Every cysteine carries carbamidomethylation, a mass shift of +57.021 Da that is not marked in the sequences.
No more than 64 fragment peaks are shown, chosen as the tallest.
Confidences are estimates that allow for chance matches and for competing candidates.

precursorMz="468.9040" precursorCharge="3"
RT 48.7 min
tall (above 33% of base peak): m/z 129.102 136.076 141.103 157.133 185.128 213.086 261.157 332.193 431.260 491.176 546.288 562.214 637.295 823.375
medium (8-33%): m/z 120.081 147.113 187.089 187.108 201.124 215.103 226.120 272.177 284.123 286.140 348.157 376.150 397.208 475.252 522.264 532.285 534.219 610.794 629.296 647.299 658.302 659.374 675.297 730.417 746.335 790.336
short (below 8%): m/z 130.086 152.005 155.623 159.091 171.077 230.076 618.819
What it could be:
  LAPDYDALDVANK, secure, 99%
Modifications: none
Monoisotopic mass: 1403.6933 Da
Share of listed intensity explained: 67%
Bond coverage: 9 of 12
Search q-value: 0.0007
Neutral mass: 1403.690 Da
Order not shown by the fragments: L1-A2, P3-D4, Y5-D6
Annotated peaks: y1-H2O = 129.102; y1-NH3 = 130.086; immonium Y = 136.076; y1 = 147.113; a2 = 157.133; b2 = 185.128; internal-DV-CO = 187.108; internal-PD = 213.086; internal-DV = 215.103; y2 = 261.157; internal-APD = 284.123; internal-DVA = 286.140; y3 = 332.193; internal-PDY = 376.150; b4 = 397.208; y4 = 431.260; internal-PDYD = 491.176; y5 = 546.288; internal-PDYDA = 562.214; y11++ = 610.794; a6 = 647.299; y6 = 659.374; b6 = 675.297; y7 = 730.417; b7 = 746.335

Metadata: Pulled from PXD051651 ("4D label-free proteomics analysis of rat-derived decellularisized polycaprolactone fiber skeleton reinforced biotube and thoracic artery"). The sample was sourced from Rattus norvegicus. Decellularized scaffolds trypsin-digested; peptides separated on EASY-nLC 1000 nano-UHPLC, NSI ionization, analysed label-free (4D) on Orbitrap Exploris 480. Sample details: material: decellularized polycaprolactone fiber reinforced biotube. Enzyme used for proteolysis: trypsin. Fragmented using HCD.